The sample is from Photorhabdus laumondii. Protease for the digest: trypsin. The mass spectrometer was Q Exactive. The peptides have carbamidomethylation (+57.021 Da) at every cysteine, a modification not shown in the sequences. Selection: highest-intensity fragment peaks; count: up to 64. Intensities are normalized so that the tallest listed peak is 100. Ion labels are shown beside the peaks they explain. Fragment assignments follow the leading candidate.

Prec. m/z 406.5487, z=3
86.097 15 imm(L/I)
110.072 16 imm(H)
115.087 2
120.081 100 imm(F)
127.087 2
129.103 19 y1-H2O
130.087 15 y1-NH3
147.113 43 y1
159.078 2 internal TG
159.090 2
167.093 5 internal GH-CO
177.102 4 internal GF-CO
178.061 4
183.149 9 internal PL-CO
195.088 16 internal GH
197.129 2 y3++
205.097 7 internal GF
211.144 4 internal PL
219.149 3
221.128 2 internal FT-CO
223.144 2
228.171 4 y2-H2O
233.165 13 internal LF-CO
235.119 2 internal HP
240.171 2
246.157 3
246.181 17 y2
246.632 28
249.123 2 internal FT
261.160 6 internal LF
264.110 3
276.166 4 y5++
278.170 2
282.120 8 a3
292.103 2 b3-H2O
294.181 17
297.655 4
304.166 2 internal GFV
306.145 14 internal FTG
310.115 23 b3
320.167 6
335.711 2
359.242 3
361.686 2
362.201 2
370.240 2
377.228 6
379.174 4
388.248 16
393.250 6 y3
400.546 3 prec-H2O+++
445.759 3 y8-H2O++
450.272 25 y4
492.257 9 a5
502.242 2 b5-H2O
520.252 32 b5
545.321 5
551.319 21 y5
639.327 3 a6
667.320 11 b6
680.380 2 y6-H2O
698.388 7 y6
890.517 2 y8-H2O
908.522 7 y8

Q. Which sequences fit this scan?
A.
1. DGHPLFTGFVK	confident, 99%

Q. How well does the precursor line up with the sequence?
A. From the calculated m/z, 406.5486, an error of +0.2 ppm follows.